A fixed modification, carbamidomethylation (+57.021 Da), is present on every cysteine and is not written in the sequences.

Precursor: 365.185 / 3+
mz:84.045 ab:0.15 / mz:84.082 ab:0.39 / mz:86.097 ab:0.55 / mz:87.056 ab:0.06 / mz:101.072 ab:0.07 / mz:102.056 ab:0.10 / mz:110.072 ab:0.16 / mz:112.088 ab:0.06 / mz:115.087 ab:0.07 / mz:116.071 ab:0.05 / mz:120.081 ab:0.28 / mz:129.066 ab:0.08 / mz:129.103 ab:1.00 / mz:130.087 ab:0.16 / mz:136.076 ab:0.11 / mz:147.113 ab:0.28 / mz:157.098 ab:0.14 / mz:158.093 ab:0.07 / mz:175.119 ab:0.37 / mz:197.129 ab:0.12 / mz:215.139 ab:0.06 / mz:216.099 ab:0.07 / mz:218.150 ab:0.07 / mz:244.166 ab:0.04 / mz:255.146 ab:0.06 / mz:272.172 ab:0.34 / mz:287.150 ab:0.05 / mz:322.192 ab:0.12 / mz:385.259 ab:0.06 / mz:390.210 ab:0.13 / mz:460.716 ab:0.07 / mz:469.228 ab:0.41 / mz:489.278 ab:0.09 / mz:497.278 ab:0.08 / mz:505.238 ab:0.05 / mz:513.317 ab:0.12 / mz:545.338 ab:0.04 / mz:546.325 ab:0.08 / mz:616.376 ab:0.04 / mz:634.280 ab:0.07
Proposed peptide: GVFRENSER - 0.98
Modified residues: none
Theoretical neutral mass: 1092.5312 Da
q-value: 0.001
Organism: Mus musculus
Neutral mass: 1092.533 Da
Order taken from the database: G1-V2, F3-R4, N6-E8
Ion assignments: 129.103 is a(2), 469.228 is y(7)^2, 175.119 is y(1), 120.081 is F immonium, 84.045 is E-H2O immonium, 157.098 is b(2), 102.056 is E immonium, 460.716 is y(7)-NH3^2, 158.093 is y(1)-NH3, 634.280 is y(5), 112.088 is R-NH3 immonium, 87.056 is N immonium, 505.238 is y(4)

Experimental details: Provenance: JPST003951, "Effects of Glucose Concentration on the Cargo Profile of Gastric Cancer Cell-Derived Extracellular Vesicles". Biological source: Mus musculus. The sample: strain: GAN-KP gastric cancer cells; material: extracellular vesicles from conditioned medium. Proteins were digested with trypsin. Instrument used: Q Exactive.